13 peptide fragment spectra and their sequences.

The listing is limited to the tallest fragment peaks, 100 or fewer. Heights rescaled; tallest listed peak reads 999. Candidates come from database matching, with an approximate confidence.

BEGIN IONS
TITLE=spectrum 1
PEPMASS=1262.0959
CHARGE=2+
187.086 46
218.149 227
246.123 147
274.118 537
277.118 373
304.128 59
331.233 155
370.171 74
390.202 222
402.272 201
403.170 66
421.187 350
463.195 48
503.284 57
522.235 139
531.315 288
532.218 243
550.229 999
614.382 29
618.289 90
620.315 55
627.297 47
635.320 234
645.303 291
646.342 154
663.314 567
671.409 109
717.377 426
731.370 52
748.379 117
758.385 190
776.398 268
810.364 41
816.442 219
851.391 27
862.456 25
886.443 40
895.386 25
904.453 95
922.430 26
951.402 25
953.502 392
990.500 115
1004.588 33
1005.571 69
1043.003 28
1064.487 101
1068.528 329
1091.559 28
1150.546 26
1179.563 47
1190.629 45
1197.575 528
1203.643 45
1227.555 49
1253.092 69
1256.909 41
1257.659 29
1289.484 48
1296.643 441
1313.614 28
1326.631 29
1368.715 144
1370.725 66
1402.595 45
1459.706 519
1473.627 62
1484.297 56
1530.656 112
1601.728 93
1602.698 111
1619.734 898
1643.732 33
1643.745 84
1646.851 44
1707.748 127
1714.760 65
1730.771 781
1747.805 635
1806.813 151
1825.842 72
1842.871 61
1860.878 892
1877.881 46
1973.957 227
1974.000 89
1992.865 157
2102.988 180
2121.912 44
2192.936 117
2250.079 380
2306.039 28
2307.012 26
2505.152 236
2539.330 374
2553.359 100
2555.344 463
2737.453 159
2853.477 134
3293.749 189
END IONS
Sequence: SWFEILQC[+57.0215]YVEDHVADEALAK
Confidence in the match: 99%
Order not shown by the fragments: S1-W2, A20-K21
Peak assignments: 218.149 -> y2; 246.123 -> a2; 274.118 -> b2; 277.118 -> internal-FE; 331.233 -> y3; 390.202 -> internal-FEI; 402.272 -> y4; 403.170 -> b3-H2O; 421.187 -> b3; 463.195 -> internal-WFE; 503.284 -> internal-FEIL; 522.235 -> a4; 531.315 -> y5; 532.218 -> b4-H2O; 550.229 -> b4; 635.320 -> a5; 645.303 -> b5-H2O; 646.342 -> y6; 663.314 -> b5; 717.377 -> y7; 758.385 -> b6-H2O; 776.398 -> b6; 810.364 -> y14²⁺; 816.442 -> y8; 886.443 -> b7-H2O; 895.386 -> b14-NH3²⁺; 904.453 -> b7; 922.430 -> y16-NH3²⁺; 953.502 -> y9; 1043.003 -> y18-H2O²⁺; 1064.487 -> b8; 1068.528 -> y10; 1179.563 -> y11-H2O; 1197.575 -> y11; 1227.555 -> b9; 1253.092 -> prec-H2O²⁺; 1296.643 -> y12; 1326.631 -> b10; 1459.706 -> y13; 1601.728 -> y14-H2O; 1602.698 -> y14-NH3; 1619.734 -> y14; 1707.748 -> b13; 1730.771 -> y15-NH3; 1747.805 -> y15; 1806.813 -> b14; 1842.871 -> y16-H2O; 1860.878 -> y16; 1973.957 -> y17; 1992.865 -> b16; 2102.988 -> y18; 2121.912 -> b17; 2192.936 -> b18; 2250.079 -> y19; 2306.039 -> b19

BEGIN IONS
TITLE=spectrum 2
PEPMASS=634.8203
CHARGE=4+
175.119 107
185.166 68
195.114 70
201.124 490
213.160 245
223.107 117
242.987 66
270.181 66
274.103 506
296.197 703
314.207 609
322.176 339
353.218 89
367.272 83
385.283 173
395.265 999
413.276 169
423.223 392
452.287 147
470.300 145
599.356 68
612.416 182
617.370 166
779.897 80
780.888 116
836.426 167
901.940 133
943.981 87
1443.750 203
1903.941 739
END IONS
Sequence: TGDVFLTMIDTKEDDNEPLKVR
Confidence in the match: 90%
Order not shown by the fragments: T1-D3, V4-L6, T11-E17, P18-V21
Peak assignments: 175.119 -> y1; 274.103 -> b3; 612.416 -> y5; 779.897 -> y13²⁺; 836.426 -> y14²⁺; 901.940 -> y15²⁺; 1443.750 -> y12; 1903.941 -> y16

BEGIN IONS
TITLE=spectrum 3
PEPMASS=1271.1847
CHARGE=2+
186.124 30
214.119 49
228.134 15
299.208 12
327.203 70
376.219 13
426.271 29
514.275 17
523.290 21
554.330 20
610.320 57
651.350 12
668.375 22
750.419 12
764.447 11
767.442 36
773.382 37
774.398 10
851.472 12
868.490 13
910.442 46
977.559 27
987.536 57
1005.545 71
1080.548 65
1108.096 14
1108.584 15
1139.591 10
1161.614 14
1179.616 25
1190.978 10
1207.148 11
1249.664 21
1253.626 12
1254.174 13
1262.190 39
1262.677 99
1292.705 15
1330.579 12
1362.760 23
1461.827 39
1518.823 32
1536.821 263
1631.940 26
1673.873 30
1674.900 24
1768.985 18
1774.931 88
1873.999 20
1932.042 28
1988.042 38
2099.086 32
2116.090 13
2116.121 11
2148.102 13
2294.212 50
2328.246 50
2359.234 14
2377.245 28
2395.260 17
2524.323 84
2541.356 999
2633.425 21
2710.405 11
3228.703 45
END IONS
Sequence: NVLVQNVTHPFLVGLHYSFQTK
Confidence in the match: 99%
Order not shown by the fragments: N1-V2, P10-F11, G14-L15
Peak assignments: 186.124 -> a2; 214.119 -> b2; 228.134 -> internal-VQ; 299.208 -> a3; 327.203 -> b3; 376.219 -> y3; 426.271 -> b4; 523.290 -> y4; 554.330 -> b5; 610.320 -> y5; 651.350 -> b6-NH3; 668.375 -> b6; 750.419 -> b7-NH3; 767.442 -> b7; 773.382 -> y6; 868.490 -> b8; 910.442 -> y7; 977.559 -> a9; 987.536 -> b9-H2O; 1005.545 -> b9; 1080.548 -> y9; 1108.096 -> y19²⁺; 1161.614 -> y10-H2O; 1179.616 -> y10; 1249.664 -> b11; 1262.190 -> prec-H2O²⁺; 1262.677 -> prec-NH3²⁺; 1292.705 -> y11; 1362.760 -> b12; 1461.827 -> b13; 1536.821 -> y13; 1631.940 -> b15; 1673.873 -> y14; 1768.985 -> b16; 1774.931 -> y15; 1873.999 -> y16; 1932.042 -> b17; 1988.042 -> y17; 2099.086 -> y18-NH3; 2116.090 -> y18; 2294.212 -> b20; 2328.246 -> y20; 2377.245 -> b21-H2O; 2395.260 -> b21; 2541.356 -> prec

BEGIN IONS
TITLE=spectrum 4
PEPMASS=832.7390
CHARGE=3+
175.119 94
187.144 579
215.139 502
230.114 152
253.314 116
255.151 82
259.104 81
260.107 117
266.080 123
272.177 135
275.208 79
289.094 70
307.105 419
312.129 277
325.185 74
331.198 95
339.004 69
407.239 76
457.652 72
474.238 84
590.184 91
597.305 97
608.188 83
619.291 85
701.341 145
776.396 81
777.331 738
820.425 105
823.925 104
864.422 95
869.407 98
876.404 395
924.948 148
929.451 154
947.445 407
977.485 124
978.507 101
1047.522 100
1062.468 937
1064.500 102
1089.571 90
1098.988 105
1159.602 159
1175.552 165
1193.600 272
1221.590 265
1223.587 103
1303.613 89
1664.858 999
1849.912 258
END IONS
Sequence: TLMQYKPVQMTIDAVNC[+57.0215]AQER
Confidence in the match: 90%
Order not shown by the fragments: T1-L2, M3-Q4, Y5-Q9, M10-T11, N16-E20
Peak assignments: 175.119 -> y1; 187.144 -> a2; 215.139 -> b2; 260.107 -> internal-MQ; 474.238 -> b4; 619.291 -> b5-H2O; 777.331 -> y6; 876.404 -> y7; 947.445 -> y8; 1062.468 -> y9; 1089.571 -> b9; 1175.552 -> y10

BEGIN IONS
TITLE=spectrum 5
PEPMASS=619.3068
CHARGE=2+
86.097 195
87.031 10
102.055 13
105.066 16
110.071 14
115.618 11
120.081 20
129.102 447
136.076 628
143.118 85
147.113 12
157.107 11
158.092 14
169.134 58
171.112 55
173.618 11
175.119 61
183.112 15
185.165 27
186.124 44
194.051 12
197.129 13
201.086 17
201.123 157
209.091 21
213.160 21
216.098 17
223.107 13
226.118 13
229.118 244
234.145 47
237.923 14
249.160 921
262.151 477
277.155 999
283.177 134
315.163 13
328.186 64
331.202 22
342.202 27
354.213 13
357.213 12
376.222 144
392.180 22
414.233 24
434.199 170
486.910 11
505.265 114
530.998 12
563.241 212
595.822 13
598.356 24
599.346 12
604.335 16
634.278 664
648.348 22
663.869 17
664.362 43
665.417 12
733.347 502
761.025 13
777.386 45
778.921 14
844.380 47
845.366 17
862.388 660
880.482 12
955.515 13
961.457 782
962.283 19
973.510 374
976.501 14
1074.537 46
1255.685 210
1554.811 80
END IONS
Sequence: YLVEVAEGDSR
Confidence in the match: 99%
Order not shown by the fragments: G8-D9
Peak assignments: 86.097 -> imm L/I; 102.055 -> imm E; 136.076 -> imm Y; 143.118 -> internal-VA-CO; 157.107 -> y1-H2O; 158.092 -> y1-NH3; 171.112 -> internal-VA; 175.119 -> y1; 185.165 -> internal-LV-CO; 201.086 -> internal-AE; 201.123 -> internal-VE-CO; 213.160 -> internal-LV; 229.118 -> internal-VE; 249.160 -> a2; 262.151 -> y2; 277.155 -> b2; 328.186 -> internal-VEV; 342.202 -> internal-LVE; 376.222 -> b3; 434.199 -> y4; 505.265 -> b4; 563.241 -> y5; 604.335 -> b5; 634.278 -> y6; 733.347 -> y7; 844.380 -> y8-H2O; 845.366 -> y8-NH3; 862.388 -> y8; 961.457 -> y9; 1074.537 -> y10

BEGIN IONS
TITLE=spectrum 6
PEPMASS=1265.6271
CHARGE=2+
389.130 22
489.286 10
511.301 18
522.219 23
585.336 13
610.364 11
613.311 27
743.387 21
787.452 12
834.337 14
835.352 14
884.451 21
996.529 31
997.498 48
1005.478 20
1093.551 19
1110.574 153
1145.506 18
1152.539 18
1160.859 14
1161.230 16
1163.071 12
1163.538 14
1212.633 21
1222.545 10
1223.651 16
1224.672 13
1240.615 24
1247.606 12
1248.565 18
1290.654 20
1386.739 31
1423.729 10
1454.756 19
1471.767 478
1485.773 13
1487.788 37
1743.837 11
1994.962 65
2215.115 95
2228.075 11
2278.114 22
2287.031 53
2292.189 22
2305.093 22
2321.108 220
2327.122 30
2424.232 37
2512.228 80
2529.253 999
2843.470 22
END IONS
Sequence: SIDLRPSDLQDKMEDINAWVGK
Confidence in the match: 90%
Order not shown by the fragments: S1-D3, L4-R5, P6-D8, L9-D11, K12-D15, I16-A18, G21-K22
Peak assignments: 489.286 -> y4; 585.336 -> b5; 787.452 -> y7; 884.451 -> b8; 1212.633 -> a11; 1240.615 -> b11; 1290.654 -> y11; 1743.837 -> b15; 2215.115 -> y19; 2228.075 -> b19; 2327.122 -> b20

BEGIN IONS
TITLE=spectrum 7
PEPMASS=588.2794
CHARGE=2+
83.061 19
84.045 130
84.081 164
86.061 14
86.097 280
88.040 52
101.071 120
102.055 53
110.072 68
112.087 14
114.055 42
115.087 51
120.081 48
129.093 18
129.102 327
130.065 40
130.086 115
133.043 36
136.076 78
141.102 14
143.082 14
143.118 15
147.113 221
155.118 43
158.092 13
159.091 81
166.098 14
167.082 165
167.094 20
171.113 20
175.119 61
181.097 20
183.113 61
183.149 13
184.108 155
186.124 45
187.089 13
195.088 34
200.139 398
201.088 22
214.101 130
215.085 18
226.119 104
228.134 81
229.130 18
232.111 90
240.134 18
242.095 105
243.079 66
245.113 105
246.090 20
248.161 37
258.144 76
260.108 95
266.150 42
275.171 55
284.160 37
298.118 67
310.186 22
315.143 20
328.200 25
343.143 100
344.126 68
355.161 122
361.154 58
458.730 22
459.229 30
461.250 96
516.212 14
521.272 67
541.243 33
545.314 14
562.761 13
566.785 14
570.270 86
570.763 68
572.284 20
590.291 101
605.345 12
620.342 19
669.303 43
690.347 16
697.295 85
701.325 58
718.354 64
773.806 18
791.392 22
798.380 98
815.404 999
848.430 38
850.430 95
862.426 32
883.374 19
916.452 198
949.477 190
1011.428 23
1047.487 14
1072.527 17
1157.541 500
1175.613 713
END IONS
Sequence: QMTPQEWQK
Confidence in the match: 99%
Order not shown by the fragments: none
Peak assignments: 84.045 -> imm E-H2O; 84.081 -> imm K-NH3; 101.071 -> a1; 102.055 -> imm E; 129.102 -> y1-H2O; 130.086 -> y1-NH3; 147.113 -> y1; 159.091 -> imm W; 232.111 -> a2; 242.095 -> b2-H2O; 243.079 -> b2-NH3; 258.144 -> y2-NH3; 260.108 -> b2; 275.171 -> y2; 343.143 -> b3-H2O; 344.126 -> b3-NH3; 355.161 -> internal-PQE; 361.154 -> b3; 458.730 -> y7²⁺; 461.250 -> y3; 541.243 -> internal-PQEW; 572.284 -> y4-H2O; 590.291 -> y4; 669.303 -> internal-PQEWQ; 697.295 -> b6-H2O; 701.325 -> y5-NH3; 718.354 -> y5; 798.380 -> y6-NH3; 815.404 -> y6; 883.374 -> b7-H2O; 916.452 -> y7; 1011.428 -> b8-H2O; 1047.487 -> y8

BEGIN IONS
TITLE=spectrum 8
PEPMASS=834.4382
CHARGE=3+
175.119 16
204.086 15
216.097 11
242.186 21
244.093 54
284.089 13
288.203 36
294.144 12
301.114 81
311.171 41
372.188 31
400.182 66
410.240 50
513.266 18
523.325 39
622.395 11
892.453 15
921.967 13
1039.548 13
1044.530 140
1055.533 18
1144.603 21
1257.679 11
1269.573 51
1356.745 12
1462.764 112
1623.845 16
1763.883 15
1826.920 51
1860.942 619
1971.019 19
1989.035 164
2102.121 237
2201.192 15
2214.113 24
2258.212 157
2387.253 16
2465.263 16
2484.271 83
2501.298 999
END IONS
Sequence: NEGVLKPSVDITAREPTNYELR
Confidence in the match: 99%
Order not shown by the fragments: S8-D10, I11-E15, P16-E20
Peak assignments: 175.119 -> y1; 216.097 -> a2; 242.186 -> internal-LK; 244.093 -> b2; 284.089 -> b3-NH3; 288.203 -> y2; 301.114 -> b3; 372.188 -> a4; 400.182 -> b4; 513.266 -> b5; 892.453 -> y7; 921.967 -> y16-H2O²⁺; 1039.548 -> b10; 1462.764 -> y12; 1763.883 -> y15; 1860.942 -> y16; 1971.019 -> y17-H2O; 1989.035 -> y17; 2102.121 -> y18; 2201.192 -> y19; 2214.113 -> b20; 2258.212 -> y20; 2387.253 -> y21; 2501.298 -> prec

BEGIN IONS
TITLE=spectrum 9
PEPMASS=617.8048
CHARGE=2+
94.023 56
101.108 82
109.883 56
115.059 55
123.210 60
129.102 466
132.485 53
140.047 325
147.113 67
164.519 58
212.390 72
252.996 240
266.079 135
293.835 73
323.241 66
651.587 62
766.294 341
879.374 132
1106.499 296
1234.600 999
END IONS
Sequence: KNILGNC[+57.0215]C[+57.0215]QK
Confidence in the match: 90%
Order not shown by the fragments: N2-I3, G5-Q9
Peak assignments: 101.108 -> a1; 129.102 -> y1-H2O; 147.113 -> y1; 766.294 -> y6; 879.374 -> y7; 1106.499 -> y9; 1234.600 -> prec

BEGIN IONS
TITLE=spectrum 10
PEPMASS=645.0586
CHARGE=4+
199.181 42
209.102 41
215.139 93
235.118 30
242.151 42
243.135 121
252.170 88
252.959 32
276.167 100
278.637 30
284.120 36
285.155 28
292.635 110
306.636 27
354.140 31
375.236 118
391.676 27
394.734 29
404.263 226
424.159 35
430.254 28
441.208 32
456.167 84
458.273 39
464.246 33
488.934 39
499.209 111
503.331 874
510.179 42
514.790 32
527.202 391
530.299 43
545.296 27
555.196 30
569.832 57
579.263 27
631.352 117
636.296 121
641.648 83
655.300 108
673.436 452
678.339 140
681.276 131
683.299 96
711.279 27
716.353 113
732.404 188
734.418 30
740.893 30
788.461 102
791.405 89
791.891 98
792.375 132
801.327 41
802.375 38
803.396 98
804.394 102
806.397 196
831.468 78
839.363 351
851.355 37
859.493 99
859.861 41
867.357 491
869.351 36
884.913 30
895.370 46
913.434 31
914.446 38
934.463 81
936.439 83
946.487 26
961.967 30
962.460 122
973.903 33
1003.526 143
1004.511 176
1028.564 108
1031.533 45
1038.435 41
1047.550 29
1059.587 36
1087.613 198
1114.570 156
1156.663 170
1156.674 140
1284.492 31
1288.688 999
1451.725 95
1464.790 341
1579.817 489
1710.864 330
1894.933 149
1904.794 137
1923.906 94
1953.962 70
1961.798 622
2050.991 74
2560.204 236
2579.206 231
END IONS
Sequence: C[+57.0215]GTHAPGWMDGNHPTVADGIVTRK
Confidence in the match: 99%
Order not shown by the fragments: G2-H4, G11-N12, P14-V16, T22-K24
Peak assignments: 209.102 -> internal-HA; 235.118 -> internal-HP; 252.170 -> y4²⁺; 394.734 -> y7²⁺; 404.263 -> y3; 424.159 -> internal-DGNH; 430.254 -> y8²⁺; 456.167 -> b4; 488.934 -> y14³⁺; 499.209 -> a5; 503.331 -> y4; 527.202 -> b5; 569.832 -> y11-H2O²⁺; 673.436 -> y6; 681.276 -> b7; 711.279 -> b13²⁺; 788.461 -> y7; 801.327 -> b15-H2O²⁺; 806.397 -> y23³⁺; 839.363 -> a8; 851.355 -> b16-NH3²⁺; 859.493 -> y8; 859.861 -> b16²⁺; 867.357 -> b8; 895.370 -> b17²⁺; 1156.663 -> y11; 1284.492 -> b12; 1464.790 -> y14; 1579.817 -> y15; 1710.864 -> y16; 1904.794 -> b18; 1953.962 -> y18; 1961.798 -> b19; 2050.991 -> y19

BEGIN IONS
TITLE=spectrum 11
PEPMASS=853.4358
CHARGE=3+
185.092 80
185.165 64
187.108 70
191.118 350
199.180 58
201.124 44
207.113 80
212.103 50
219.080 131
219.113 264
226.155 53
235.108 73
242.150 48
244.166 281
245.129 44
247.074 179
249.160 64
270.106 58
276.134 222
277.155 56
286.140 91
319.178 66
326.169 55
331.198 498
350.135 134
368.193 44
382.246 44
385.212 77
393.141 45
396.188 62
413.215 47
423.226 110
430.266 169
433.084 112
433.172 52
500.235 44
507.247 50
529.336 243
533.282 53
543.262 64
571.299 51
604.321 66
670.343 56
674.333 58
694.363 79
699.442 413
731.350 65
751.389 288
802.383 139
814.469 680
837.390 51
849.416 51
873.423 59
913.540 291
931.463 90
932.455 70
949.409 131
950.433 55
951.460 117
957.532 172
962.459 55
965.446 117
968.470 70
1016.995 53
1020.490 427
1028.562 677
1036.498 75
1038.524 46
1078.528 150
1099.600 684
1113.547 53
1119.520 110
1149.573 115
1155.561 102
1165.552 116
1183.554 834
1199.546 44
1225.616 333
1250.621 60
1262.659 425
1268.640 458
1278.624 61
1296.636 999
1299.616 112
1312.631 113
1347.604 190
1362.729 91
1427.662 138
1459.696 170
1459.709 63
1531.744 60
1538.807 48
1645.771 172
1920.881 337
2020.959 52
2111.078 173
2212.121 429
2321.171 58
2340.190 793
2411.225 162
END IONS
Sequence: FAGATFRPGDYLYADVDGIVVSPK
Confidence in the match: 99%
Order not shown by the fragments: F6-R7, P8-D10, G18-I19, P23-K24
Peak assignments: 185.092 -> internal-SP; 187.108 -> internal-VS; 191.118 -> a2; 207.113 -> internal-YA-CO; 219.113 -> b2; 226.155 -> y2-H2O; 235.108 -> internal-YA; 244.166 -> y2; 249.160 -> internal-YL-CO; 276.134 -> b3; 277.155 -> internal-YL; 286.140 -> internal-ADV; 331.198 -> y3; 350.135 -> internal-YAD; 430.266 -> y4; 433.172 -> internal-PGDY; 529.336 -> y5; 699.442 -> y7; 751.389 -> b7; 814.469 -> y8; 913.540 -> y9; 950.433 -> b18-NH3²⁺; 1020.490 -> b10; 1028.562 -> y10; 1099.600 -> y11; 1155.561 -> a11; 1165.552 -> b11-H2O; 1183.554 -> b11; 1262.659 -> y12; 1268.640 -> a12; 1278.624 -> b12-H2O; 1296.636 -> b12; 1459.696 -> b13; 1538.807 -> y14; 1645.771 -> b15; 2111.078 -> y19; 2212.121 -> y20; 2340.190 -> y22; 2411.225 -> y23

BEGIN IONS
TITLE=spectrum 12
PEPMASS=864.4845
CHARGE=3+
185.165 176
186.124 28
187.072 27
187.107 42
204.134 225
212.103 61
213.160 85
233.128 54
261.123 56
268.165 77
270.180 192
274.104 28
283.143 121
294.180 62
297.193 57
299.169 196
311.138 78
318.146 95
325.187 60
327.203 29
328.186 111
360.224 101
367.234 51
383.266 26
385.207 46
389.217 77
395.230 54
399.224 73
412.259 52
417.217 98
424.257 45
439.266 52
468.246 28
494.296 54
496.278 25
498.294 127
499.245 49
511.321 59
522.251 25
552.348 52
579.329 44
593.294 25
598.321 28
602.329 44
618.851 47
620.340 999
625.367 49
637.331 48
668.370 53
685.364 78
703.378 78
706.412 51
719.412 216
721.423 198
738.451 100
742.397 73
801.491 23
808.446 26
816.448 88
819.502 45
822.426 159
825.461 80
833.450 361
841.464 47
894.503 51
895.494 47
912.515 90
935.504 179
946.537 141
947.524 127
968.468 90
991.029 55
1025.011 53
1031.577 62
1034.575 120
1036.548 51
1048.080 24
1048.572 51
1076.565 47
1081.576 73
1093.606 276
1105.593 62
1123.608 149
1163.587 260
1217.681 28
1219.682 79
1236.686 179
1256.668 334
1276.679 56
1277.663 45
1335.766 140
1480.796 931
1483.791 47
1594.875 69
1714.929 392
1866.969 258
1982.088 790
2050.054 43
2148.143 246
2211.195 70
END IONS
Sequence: QGLIVNISSPGGLVYFLNVPYGVGK
Confidence in the match: 90%
Order not shown by the fragments: Q1-L3, P10-G12, P20-Y21, G22-V23, G24-K25
Peak assignments: 185.165 -> internal-IV-CO; 186.124 -> y2-H2O; 187.107 -> y2-NH3; 204.134 -> y2; 212.103 -> internal-PGG; 213.160 -> internal-IV; 233.128 -> internal-PY-CO; 261.123 -> internal-PY; 270.180 -> internal-GLV; 283.143 -> internal-YF-CO; 299.169 -> b3; 311.138 -> internal-YF; 318.146 -> internal-PYG; 325.187 -> internal-PGGL; 327.203 -> internal-IVN; 360.224 -> y4; 383.266 -> internal-GLIV; 385.207 -> internal-ISSP; 395.230 -> b4-NH3; 412.259 -> b4; 424.257 -> internal-LNVP; 494.296 -> b5-NH3; 511.321 -> b5; 620.340 -> y6; 625.367 -> b6; 719.412 -> y7; 721.423 -> b7-NH3; 738.451 -> b7; 833.450 -> y8; 894.503 -> b9-H2O; 895.494 -> b9-NH3; 912.515 -> b9; 946.537 -> y9; 1048.572 -> b11-H2O; 1081.576 -> y21-H2O²⁺; 1093.606 -> y10; 1105.593 -> b12-H2O; 1123.608 -> b12; 1236.686 -> b13; 1256.668 -> y11; 1335.766 -> b14

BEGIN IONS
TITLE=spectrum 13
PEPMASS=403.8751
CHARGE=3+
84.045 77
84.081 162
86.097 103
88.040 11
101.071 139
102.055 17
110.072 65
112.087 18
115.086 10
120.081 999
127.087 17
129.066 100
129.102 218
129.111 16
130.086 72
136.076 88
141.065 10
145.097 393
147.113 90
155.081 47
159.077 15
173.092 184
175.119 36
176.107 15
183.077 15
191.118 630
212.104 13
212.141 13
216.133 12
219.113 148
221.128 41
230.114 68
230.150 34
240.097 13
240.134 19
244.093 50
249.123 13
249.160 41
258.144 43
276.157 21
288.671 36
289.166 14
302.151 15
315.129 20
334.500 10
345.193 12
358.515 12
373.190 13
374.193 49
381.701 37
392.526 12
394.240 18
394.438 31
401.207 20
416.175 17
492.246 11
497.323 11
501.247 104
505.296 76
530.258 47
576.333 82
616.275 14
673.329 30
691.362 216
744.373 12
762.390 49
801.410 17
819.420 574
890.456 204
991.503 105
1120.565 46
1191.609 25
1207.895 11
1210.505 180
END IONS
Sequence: AFTAGADATKEK
Confidence in the match: 99%
Order not shown by the fragments: A1-F2, T9-K10
Peak assignments: 84.045 -> imm E-H2O; 84.081 -> imm K-NH3; 88.040 -> imm D; 101.071 -> internal-AG-CO; 102.055 -> imm E; 120.081 -> imm F; 129.066 -> internal-AG; 129.102 -> y1-H2O; 130.086 -> y1-NH3; 145.097 -> internal-TA-CO; 147.113 -> y1; 155.081 -> internal-TA-H2O; 173.092 -> internal-TA; 191.118 -> a2; 212.104 -> internal-TAG-H2O; 212.141 -> internal-TK-H2O; 219.113 -> b2; 221.128 -> internal-FT-CO; 230.114 -> internal-TAG; 230.150 -> internal-TK; 244.093 -> internal-GAD; 249.123 -> internal-FT; 258.144 -> y2-H2O; 276.157 -> y2; 288.671 -> y5²⁺; 302.151 -> b3-H2O; 315.129 -> internal-AGAD; 373.190 -> b4-H2O; 381.701 -> y7²⁺; 401.207 -> y8-H2O²⁺; 501.247 -> b6-H2O; 505.296 -> y4; 576.333 -> y5; 616.275 -> b7-H2O; 691.362 -> y6; 801.410 -> y8-H2O; 819.420 -> y8; 890.456 -> y9; 991.503 -> y10; 1120.565 -> y11-H2O

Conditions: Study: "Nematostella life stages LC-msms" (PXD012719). Sample: Nematostella vectensis. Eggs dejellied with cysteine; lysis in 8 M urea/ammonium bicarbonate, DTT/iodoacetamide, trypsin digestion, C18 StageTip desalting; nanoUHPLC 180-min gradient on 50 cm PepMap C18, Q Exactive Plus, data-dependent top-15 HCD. The protease used was trypsin. Charge deconvolution was applied to those fragments whose charge was readable.